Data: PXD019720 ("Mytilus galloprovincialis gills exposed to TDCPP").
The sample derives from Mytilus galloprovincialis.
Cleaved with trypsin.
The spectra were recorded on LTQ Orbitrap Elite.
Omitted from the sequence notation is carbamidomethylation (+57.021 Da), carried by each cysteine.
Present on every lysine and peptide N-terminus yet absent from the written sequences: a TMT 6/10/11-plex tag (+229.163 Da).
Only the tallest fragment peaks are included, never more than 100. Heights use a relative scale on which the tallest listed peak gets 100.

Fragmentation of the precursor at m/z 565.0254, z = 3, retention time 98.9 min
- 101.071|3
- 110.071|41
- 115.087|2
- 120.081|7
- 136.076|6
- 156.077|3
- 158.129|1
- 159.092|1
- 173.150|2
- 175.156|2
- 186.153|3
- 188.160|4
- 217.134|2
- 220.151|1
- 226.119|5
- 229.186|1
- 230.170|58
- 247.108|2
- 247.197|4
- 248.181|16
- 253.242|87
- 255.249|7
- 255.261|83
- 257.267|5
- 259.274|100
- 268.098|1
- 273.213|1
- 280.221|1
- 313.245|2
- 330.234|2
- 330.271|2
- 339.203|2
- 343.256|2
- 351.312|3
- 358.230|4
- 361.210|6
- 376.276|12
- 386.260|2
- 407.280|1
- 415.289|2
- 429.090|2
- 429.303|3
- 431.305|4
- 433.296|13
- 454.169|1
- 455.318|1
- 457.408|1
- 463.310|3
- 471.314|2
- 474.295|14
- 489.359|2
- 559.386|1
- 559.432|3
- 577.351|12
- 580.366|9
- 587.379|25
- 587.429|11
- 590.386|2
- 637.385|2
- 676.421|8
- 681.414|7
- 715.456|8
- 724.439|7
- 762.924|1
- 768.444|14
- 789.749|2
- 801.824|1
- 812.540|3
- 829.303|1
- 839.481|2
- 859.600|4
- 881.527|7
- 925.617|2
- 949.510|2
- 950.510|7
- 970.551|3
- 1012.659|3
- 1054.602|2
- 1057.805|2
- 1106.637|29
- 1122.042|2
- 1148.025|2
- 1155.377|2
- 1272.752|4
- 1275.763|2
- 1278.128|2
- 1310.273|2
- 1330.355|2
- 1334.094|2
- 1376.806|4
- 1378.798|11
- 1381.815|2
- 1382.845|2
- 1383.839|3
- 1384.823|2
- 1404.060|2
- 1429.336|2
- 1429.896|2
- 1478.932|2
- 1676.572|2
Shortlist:
  KPQLSTFGK 0.99
Mods: only the fixed ones | Molecular formula: C70[13C]12H136N15[15N]3O19 | Precursor error: +0.1 ppm | Precursor neutral mass: 1692.054 Da | Stretches of unproven order: P2-Q3
Fragment matches:
101.07  imm. Q
120.08  imm. F
230.17  cleaved tag
376.28  y1+
415.29  y2-H2O+
433.30  y2+
463.31  b4++
559.43  a1+
580.37  y3+
587.43  b1+
681.41  y4+
768.44  y5+
812.54  b3+
881.53  y6+
925.62  b4+
1012.66  b5+
1106.64  y8+